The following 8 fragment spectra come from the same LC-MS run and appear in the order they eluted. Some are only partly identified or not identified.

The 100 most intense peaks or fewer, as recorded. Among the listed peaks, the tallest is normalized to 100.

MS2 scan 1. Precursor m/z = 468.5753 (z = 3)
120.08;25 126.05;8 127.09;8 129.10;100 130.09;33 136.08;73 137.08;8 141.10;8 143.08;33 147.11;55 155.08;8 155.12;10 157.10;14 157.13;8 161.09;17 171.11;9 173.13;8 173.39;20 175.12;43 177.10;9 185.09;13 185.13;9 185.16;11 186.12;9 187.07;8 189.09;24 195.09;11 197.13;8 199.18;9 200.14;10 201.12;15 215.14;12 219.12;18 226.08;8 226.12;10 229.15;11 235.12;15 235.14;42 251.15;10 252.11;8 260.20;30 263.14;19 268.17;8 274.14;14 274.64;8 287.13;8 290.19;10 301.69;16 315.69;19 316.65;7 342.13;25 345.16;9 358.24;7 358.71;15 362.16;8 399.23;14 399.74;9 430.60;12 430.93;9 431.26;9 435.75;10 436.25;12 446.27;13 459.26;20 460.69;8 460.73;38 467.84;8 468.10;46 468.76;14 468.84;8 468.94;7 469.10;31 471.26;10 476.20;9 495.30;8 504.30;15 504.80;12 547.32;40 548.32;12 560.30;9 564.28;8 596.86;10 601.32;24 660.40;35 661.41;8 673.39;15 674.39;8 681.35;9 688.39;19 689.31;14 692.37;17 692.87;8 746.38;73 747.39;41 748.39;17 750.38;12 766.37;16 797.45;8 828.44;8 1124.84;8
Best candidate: SHHNVGGLPEDLK isolated at M+1
Conf.: 0.45
Other contenders: SHHNVGGLPEDIK isolated at M+1 - 0.45
Interpreted peaks, assuming the first: 147.11 -> y1 +K; 260.20 -> y2 +L; 601.32 -> y5 +PED; 828.44 -> y8 +GGL; 362.16 -> b3 +SHH; 476.20 -> b4 +N; 316.65 -> b6(2+) +VG; 689.31 -> b7 +G; 345.16 -> b7(2+); 129.10 -> y1-H2O; 130.09 -> y1-NH3

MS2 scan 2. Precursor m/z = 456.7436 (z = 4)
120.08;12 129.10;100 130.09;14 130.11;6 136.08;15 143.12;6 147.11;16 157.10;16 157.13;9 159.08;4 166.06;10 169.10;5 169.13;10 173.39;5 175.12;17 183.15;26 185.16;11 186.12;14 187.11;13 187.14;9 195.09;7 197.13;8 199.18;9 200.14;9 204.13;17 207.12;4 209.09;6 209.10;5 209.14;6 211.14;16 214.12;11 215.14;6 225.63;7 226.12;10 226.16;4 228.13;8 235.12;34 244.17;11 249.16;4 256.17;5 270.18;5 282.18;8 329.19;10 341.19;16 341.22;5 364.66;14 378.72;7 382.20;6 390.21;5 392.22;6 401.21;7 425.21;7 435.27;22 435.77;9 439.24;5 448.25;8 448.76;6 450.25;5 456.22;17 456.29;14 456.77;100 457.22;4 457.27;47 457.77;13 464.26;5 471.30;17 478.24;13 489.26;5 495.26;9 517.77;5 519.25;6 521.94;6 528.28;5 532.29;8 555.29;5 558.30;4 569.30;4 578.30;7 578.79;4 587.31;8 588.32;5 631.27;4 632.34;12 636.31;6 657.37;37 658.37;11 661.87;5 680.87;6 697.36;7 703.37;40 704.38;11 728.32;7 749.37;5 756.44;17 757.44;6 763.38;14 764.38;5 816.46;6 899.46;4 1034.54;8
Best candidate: no confident match

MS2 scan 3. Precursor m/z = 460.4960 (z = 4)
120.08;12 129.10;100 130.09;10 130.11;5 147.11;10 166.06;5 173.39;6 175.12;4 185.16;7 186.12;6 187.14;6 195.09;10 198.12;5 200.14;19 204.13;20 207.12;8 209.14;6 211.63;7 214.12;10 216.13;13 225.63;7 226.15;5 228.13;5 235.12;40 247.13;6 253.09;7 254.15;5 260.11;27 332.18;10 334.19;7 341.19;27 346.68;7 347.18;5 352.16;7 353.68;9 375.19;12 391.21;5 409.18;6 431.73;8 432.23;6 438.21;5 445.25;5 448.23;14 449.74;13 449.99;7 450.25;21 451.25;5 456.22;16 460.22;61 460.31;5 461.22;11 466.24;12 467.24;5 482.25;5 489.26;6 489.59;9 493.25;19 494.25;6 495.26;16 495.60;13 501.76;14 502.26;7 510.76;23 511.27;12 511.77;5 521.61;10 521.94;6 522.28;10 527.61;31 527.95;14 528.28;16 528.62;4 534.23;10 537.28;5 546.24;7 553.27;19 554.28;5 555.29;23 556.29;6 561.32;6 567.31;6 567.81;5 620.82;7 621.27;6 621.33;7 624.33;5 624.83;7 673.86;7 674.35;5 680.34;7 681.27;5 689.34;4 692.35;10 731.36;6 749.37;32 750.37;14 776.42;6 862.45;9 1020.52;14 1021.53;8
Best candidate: [+43.0058]-SKPHVNIGTIGHVDHGK
Conf.: 0.60
Other contenders: anything else - 0.40
Interpreted peaks: 147.11 -> y1 +K; 204.13 -> y2 +G; 341.19 -> y3 +H; 456.22 -> y4 +D; 555.29 -> y5 +V; 692.35 -> y6 +H; 346.68 -> y6(2+); 749.37 -> y7 +G; 375.19 -> y7(2+); 862.45 -> y8 +I; 431.73 -> y8(2+); 482.25 -> y9(2+) +T; 1020.52 -> y10 +G; 510.76 -> y10(2+); 567.31 -> y11(2+) +I; 624.33 -> y12(2+) +N; 673.86 -> y13(2+) +V; 495.26 -> y14(3+) +H; 527.61 -> y15(3+) +P; 493.25 -> b4; 247.13 -> b4(2+); 353.68 -> b6(2+) +VN; 489.26 -> b9(2+) +IGT; 129.10 -> y1-H2O; 130.09 -> y1-NH3; 186.12 -> y2-H2O; 438.21 -> y4-H2O; 537.28 -> y5-H2O; 731.36 -> y7-H2O; 501.76 -> y10-H2O(2+); 689.34 -> b6-NH3; 334.19 -> int PHV; 352.16 -> int HVD; 409.18 -> int GHVD; 448.23 -> int PHVN; 561.32 -> int PHVNI; 130.11 -> y1-H2O M+1; 347.18 -> y6(2+) M+1; 432.23 -> y8(2+) M+1; 494.25 -> b4 M+1; 495.60 -> y14(3+) M+1; 502.26 -> y10-H2O(2+) M+1; 511.27 -> y10(2+) M+1; 511.77 -> y10(2+) M+2; 527.95 -> y15(3+) M+1; 528.28 -> y15(3+) M+2; 528.62 -> y15(3+) M+3; 556.29 -> y5 M+1; 567.81 -> y11(2+) M+1; 624.83 -> y12(2+) M+1; 750.37 -> y7 M+1; 1021.53 -> y10 M+1

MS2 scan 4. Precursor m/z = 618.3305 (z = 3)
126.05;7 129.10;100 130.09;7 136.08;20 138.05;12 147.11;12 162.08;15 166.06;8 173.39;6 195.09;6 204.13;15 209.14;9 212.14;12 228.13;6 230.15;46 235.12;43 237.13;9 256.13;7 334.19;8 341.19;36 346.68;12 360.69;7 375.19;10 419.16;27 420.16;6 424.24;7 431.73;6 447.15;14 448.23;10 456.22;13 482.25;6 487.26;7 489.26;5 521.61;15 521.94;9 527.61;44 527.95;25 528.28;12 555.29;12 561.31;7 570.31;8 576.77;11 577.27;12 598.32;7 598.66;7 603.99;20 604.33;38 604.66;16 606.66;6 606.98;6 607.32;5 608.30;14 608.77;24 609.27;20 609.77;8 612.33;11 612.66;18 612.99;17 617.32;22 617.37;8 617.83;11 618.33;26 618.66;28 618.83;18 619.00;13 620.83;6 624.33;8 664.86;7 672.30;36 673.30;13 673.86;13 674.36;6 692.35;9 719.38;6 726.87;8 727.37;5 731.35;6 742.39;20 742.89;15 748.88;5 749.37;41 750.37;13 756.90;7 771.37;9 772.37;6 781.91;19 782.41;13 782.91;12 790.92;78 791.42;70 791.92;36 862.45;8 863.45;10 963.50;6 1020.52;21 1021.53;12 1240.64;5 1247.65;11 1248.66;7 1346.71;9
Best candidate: [+43.0058]-TKPHVNIGTIGHVDHGK
Conf.: 0.55
Other contenders: anything else - 0.45
Interpreted peaks: 147.11 -> y1 +K; 204.13 -> y2 +G; 341.19 -> y3 +H; 456.22 -> y4 +D; 555.29 -> y5 +V; 692.35 -> y6 +H; 346.68 -> y6(2+); 749.37 -> y7 +G; 375.19 -> y7(2+); 862.45 -> y8 +I; 431.73 -> y8(2+); 963.50 -> y9 +T; 482.25 -> y9(2+); 1020.52 -> y10 +G; 1247.65 -> y12 +NI; 624.33 -> y12(2+); 1346.71 -> y13 +V; 673.86 -> y13(2+); 742.39 -> y14(2+) +H; 790.92 -> y15(2+) +P; 527.61 -> y15(3+); 570.31 -> y16(3+) +K; 360.69 -> b6(2+); 756.90 -> b14(2+); 129.10 -> y1-H2O; 130.09 -> y1-NH3; 731.35 -> y7-H2O; 664.86 -> y13-H2O(2+); 781.91 -> y15-H2O(2+); 256.13 -> b2-NH3; 489.26 -> b4-H2O; 487.26 -> b9-H2O(2+); 612.33 -> precursor-H2O(3+); 612.66 -> precursor-NH3(3+); 618.33 -> precursor(3+); 334.19 -> int PHV; 448.23 -> int PHVN; 561.31 -> int PHVNI; 527.95 -> y15(3+) M+1; 528.28 -> y15(3+) M+2; 612.99 -> precursor-NH3(3+) M+1; 618.66 -> precursor(3+) M+1; 619.00 -> precursor(3+) M+2; 674.36 -> y13(2+) M+1; 742.89 -> y14(2+) M+1; 750.37 -> y7 M+1; 782.41 -> y15-H2O(2+) M+1; 782.91 -> y15-H2O(2+) M+2; 791.42 -> y15(2+) M+1; 791.92 -> y15(2+) M+2; 1021.53 -> y10 M+1; 1248.66 -> y12 M+1

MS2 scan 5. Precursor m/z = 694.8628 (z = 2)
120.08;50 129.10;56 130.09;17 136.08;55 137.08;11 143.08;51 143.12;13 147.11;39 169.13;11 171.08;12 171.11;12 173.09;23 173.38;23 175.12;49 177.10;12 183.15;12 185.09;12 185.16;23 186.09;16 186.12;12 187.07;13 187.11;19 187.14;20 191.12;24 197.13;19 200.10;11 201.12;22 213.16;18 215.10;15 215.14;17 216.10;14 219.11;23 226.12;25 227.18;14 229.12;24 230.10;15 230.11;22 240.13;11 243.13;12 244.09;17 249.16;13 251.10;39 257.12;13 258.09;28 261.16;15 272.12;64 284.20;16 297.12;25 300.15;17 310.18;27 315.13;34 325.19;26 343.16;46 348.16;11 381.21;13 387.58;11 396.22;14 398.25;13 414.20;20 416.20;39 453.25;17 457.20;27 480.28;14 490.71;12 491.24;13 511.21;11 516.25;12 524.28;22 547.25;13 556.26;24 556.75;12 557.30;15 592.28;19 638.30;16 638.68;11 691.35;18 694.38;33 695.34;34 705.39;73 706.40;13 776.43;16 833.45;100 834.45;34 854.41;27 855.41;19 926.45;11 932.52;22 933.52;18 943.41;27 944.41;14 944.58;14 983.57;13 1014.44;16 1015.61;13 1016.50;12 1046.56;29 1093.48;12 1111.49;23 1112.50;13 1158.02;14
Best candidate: [+43.0058]-VEANVGAPQVAYK
Conf.: 0.90
Other contenders: none
Modified residues: carbamylation on the N-terminus | Cleavages seen: 11 of 12 | Residues the ladder does not order: P8-Q9
Interpreted peaks: 147.11 -> y1 +K; 310.18 -> y2 +Y; 381.21 -> y3 +A; 480.28 -> y4 +V; 705.39 -> y6 +PQ; 776.43 -> y7 +A; 833.45 -> y8 +G; 932.52 -> y9 +V; 1046.56 -> y10 +N; 143.08 -> b1 +[+43.0058]-V; 272.12 -> b2 +E; 343.16 -> b3 +A; 457.20 -> b4 +N; 129.10 -> y1-H2O; 130.09 -> y1-NH3; 226.12 -> int GAP; 297.12 -> int EAN-H2O; 315.13 -> int EAN; 325.19 -> int PQV; 396.22 -> int APQV; 414.20 -> int EANV; 136.08 -> immonium Y; 137.08 -> immonium Y M+1; 706.40 -> y6 M+1; 834.45 -> y8 M+1; 933.52 -> y9 M+1

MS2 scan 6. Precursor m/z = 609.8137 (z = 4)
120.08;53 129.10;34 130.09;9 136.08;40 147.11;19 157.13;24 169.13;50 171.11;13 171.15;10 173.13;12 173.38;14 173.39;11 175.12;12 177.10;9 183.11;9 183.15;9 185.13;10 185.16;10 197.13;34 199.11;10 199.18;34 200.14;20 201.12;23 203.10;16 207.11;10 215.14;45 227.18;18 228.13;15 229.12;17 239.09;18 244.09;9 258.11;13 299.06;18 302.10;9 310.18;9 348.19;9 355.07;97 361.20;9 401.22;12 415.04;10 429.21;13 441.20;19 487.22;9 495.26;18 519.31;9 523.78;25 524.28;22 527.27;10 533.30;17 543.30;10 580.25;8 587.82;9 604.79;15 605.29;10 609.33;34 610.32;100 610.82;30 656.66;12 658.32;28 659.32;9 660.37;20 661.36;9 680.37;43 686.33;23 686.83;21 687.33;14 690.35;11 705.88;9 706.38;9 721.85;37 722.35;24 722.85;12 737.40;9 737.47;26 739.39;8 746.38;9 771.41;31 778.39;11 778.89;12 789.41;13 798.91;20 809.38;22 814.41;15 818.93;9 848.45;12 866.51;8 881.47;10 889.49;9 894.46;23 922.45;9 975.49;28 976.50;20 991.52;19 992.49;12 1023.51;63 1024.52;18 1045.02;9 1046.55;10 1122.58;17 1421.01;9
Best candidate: IINEPTAAALAYGM[+15.9949]DKLDQ[+0.9840]EKK
Conf.: 0.85
Other contenders: anything else - 0.15
Modified residues: oxidation on M14 and deamidation on Q19 | Cleavages seen: 9 of 21 | Residues the ladder does not order: N3-A7, G13-D15, K16-D18, Q19-K21
Interpreted peaks: 147.11 -> y1 +K; 533.30 -> y4 +Q[+0.9840]EK; 889.49 -> y7 +KLD; 604.79 -> y10(2+) +GM[+15.9949]D; 686.33 -> y11(2+) +Y; 721.85 -> y12(2+) +A; 778.39 -> y13(2+) +L; 227.18 -> b2 +II; 739.39 -> b7; 881.47 -> b9 +AA; 129.10 -> y1-H2O; 130.09 -> y1-NH3; 746.38 -> y13-CH4SO(2+); 975.49 -> y18-NH3(2+); 199.18 -> a2; 136.08 -> immonium Y; 605.29 -> y10(2+) M+1; 686.83 -> y11(2+) M+1; 687.33 -> y11(2+) M+2; 722.35 -> y12(2+) M+1; 722.85 -> y12(2+) M+2; 778.89 -> y13(2+) M+1

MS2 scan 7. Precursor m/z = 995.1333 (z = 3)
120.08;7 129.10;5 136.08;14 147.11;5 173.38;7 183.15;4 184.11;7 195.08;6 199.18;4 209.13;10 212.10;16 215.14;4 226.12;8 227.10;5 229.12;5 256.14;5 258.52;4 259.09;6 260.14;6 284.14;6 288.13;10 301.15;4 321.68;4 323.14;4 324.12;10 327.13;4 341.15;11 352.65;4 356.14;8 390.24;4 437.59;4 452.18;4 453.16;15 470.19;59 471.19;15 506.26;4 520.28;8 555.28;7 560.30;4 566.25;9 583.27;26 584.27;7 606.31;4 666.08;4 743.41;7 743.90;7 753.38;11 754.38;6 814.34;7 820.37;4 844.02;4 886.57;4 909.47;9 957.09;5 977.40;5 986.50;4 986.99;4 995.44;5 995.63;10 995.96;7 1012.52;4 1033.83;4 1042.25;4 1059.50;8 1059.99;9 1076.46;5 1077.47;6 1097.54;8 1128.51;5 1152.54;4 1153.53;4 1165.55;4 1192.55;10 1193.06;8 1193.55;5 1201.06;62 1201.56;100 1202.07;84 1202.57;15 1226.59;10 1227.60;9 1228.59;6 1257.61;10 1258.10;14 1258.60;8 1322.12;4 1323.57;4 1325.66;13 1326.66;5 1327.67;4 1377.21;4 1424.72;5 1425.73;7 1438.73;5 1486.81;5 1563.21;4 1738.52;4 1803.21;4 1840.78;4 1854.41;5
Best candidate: no reliable match

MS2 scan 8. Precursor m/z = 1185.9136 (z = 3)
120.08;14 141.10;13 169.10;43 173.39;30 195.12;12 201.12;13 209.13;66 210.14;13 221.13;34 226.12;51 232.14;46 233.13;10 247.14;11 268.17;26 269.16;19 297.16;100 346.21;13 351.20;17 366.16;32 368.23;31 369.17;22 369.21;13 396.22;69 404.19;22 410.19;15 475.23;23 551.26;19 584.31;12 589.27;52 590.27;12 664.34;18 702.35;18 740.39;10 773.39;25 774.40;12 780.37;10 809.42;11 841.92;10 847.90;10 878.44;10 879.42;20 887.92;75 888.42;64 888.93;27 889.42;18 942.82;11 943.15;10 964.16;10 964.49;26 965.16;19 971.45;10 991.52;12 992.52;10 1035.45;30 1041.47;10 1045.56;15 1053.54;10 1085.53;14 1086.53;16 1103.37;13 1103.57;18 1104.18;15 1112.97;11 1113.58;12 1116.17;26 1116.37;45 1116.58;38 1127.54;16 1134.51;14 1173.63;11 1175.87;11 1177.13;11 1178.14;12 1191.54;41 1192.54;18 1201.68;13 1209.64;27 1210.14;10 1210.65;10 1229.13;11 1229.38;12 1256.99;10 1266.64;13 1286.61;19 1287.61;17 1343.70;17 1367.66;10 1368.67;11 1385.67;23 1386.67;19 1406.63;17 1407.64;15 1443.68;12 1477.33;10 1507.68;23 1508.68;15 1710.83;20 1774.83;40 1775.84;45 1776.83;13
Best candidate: no confident match

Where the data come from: Sample conditions: organism: human gut microbiota; material: fecal microbes (stool). The enzyme used for digestion was trypsin. Which instrument and fragmentation? Orbitrap Fusion and HCD.